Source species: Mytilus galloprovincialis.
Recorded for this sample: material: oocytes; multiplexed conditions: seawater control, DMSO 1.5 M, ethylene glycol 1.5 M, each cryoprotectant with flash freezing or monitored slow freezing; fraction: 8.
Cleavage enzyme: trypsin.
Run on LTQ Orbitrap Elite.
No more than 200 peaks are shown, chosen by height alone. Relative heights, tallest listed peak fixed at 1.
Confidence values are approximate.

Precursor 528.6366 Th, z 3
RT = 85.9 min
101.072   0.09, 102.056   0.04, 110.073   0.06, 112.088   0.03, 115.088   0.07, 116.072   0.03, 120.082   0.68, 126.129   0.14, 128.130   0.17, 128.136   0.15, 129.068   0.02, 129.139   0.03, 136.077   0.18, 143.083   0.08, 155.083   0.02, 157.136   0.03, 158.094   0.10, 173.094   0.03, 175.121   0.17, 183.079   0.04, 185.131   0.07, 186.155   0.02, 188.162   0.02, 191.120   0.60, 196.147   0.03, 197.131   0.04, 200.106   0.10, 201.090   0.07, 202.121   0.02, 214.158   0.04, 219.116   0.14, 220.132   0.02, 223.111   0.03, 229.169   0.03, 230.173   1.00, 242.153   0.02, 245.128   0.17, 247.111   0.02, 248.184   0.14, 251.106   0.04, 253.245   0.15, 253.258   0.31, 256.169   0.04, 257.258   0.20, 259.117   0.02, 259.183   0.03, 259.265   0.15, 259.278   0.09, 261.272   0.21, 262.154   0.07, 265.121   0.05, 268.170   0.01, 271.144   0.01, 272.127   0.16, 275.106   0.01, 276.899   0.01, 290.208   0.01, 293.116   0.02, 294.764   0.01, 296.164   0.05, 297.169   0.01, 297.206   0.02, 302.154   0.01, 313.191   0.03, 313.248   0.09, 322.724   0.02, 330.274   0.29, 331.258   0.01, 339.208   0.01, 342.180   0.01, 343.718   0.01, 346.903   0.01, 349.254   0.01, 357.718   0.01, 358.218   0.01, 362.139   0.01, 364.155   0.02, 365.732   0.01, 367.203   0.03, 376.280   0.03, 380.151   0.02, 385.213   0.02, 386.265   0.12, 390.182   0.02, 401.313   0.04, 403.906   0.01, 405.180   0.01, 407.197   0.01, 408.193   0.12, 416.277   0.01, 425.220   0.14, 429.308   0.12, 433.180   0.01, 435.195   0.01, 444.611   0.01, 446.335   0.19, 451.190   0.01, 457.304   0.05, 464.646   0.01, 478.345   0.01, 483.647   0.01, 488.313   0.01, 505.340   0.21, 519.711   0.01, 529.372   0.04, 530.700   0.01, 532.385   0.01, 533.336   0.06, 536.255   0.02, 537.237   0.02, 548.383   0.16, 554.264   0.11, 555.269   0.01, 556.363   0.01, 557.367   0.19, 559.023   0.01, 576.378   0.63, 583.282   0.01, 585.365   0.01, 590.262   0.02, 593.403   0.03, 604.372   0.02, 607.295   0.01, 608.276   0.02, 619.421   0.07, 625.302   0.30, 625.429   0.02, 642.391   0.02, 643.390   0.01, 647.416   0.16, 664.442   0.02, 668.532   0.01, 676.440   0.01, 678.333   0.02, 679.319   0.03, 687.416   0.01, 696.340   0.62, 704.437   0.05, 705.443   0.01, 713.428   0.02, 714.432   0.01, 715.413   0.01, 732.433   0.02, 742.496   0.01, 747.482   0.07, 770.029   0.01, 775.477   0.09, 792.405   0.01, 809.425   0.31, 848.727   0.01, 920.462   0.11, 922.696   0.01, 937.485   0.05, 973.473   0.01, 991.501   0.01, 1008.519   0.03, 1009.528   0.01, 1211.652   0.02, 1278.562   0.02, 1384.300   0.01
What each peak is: y1 +R at 175.121 | y2 +S at 262.154 | y3 +Y at 425.220 | y4 +E at 554.264 | y5 +A at 625.302 | y6 +A at 696.340 | y7 +I at 809.425 | y8 +Q at 937.485 | y9 +A at 1008.519 | b2 +AF at 219.116 | b3 +K[+229.1629] at 576.378 | b4 +A at 647.416 | b5 +Q at 775.477 | y1-NH3 at 158.094 | y2-NH3 at 245.128 | y3-NH3 at 408.193 | y4-H2O at 536.255 | y4-NH3 at 537.237 | y5-H2O at 607.295 | y5-NH3 at 608.276 | y6-H2O at 678.333 | y6-NH3 at 679.319 | y7-NH3 at 792.405 | y8-NH3 at 920.462 | y9-NH3 at 991.501 | a2 at 191.120 | a3 at 548.383 | a4 at 619.421 | a5 at 747.482 | AA-CO internal at 115.088 | AA internal at 143.083 | IA-CO internal at 157.136 | AE-CO internal at 173.094 | AE-H2O internal at 183.079 | IA internal at 185.131 | AQ internal at 200.106 | AE internal at 201.090 | QI-CO internal at 214.158 | YS-CO internal at 223.111 | QI internal at 242.153 | YS internal at 251.106 | IAA internal at 256.169 | EY-CO internal at 265.121 | AAE internal at 272.127 | EY-H2O internal at 275.106 | EY internal at 293.116 | AQI internal at 313.191 | EYS-H2O internal at 362.139 | AEY internal at 364.155 | EYS internal at 380.151 | IAAE internal at 385.213 | K[+229.1629]A-CO internal at 401.313 | K[+229.1629]A internal at 429.308 | AAEY internal at 435.195 | AEYS internal at 451.190 | FK[+229.1629] internal at 505.340 | K[+229.1629]AQ internal at 557.367 | FK[+229.1629]AQ internal at 704.437 | Q immonium at 101.072 | E immonium at 102.056 | R-NH3 immonium at 112.088 | F immonium at 120.082 | Y immonium at 136.077 | cleaved tag at 230.173 | tag reporter at 126.129 | tag reporter at 128.130 | tag reporter at 128.136 | tag reporter at 129.139 | y4 13C at 555.269 | FK[+229.1629]AQ internal 13C at 705.443 | y9 13C at 1009.528
Best hit: AFK[+229.1629]AQIAAEYSR
Conf.: 0.99
Competing matches: -
Modifications: a TMT 6/10/11-plex tag on K3 | Molecular formula: C69[13C]4H115N18[15N]O20 | Monoisotopic mass: 1582.8670 Da | Matched intensity: 72% | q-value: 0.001 | From protein: Elongation factor 1-gamma (MGAL_10B038562, A0A8B6FH66) | Protein positions: 15-26 | Species: Mytilus galloprovincialis